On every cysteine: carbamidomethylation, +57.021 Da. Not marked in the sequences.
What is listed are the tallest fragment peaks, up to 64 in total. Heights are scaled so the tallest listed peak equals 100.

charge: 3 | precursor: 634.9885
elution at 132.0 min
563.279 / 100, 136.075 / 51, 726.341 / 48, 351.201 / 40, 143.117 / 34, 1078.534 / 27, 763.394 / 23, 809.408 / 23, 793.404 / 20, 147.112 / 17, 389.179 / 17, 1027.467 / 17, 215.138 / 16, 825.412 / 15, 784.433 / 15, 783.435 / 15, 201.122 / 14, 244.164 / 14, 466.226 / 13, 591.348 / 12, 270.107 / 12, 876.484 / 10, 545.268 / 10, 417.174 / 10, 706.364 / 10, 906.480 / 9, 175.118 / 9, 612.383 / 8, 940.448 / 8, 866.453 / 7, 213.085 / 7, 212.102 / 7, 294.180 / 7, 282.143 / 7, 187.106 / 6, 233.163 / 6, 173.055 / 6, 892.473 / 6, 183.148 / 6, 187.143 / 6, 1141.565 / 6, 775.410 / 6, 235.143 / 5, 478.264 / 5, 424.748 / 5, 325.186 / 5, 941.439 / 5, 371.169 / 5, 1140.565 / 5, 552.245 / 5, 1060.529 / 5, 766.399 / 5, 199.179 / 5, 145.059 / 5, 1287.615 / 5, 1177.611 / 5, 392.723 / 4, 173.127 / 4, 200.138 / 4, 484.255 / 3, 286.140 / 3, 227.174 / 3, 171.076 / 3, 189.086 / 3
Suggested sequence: GDISTK[Methyl]FLSDVYPDGFK [probable, 85%] / none of these [unlikely, 15%]
PTMs: methylation on K6
Elemental formula: C88H131N19O28
Monoisotopic mass: 1901.9411 Da
Precursor error: +1.4 ppm
Matched intensity: 65%
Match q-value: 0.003
Residues the ladder does not order: G1-D2, S4-K6, S9-D10
Assigned peaks: 147.112 is y1 | 294.180 is y2 | 351.201 is y3 | 466.226 is y4 | 563.279 is y5 | 282.143 is y5^2+ | 726.341 is y6 | 825.412 is y7 | 1027.467 is y9 | 1287.615 is y11 | 809.408 is y14^2+ | 173.055 is b2 | 286.140 is b3 | 763.394 is b7 | 876.484 is b8 | 1078.534 is b10 | 1177.611 is b11 | 545.268 is y5-18 | 706.364 is y12-18^2+ | 1060.529 is b10-18 | 145.059 is a2 | 171.076 is ST-18 internal | 173.127 is IS-28 internal | 189.086 is ST internal | 201.122 is IS internal | 213.085 is PD internal | 244.164 is TK[Methyl] internal | 270.107 is PDG internal | 417.174 is PDGF internal | 478.264 is STK[Methyl]F internal | 136.075 is Imm-Y

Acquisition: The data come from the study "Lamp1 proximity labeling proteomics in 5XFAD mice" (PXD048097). Species: Mus musculus. Sample details: treatment: proximity labeling with Lamp1 bait. Enzymatic digestion was performed using trypsin. Fragmentation: HCD; instrument: Q Exactive.